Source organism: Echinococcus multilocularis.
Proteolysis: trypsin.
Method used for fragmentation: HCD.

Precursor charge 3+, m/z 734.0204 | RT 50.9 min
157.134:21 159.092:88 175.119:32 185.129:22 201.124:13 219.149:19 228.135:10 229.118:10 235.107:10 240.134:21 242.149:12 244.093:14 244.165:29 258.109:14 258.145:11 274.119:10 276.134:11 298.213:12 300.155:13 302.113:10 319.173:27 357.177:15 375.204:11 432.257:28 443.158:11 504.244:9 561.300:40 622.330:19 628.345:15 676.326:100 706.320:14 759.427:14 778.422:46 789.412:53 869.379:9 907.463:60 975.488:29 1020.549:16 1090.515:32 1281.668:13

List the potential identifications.
VFQEMAYLQDWIDEIGSR (0.99)

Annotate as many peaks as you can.
175.119: y1
319.173: y3
432.257: y4
561.300: y5
676.326: y6
789.412: y7
975.488: y8
1090.515: y9
375.204: b3
504.244: b4
706.320: b6
869.379: b7
219.149: a2
201.124: internal ID-CO
229.118: internal ID
235.107: internal AY
240.134: internal IGS-H2O
242.149: internal LQ
244.093: internal QD
258.109: internal QE
258.145: internal IGS
274.119: internal DW-CO
276.134: internal FQ
300.155: internal EIG
302.113: internal DW
357.177: internal LQD
159.092: imm. W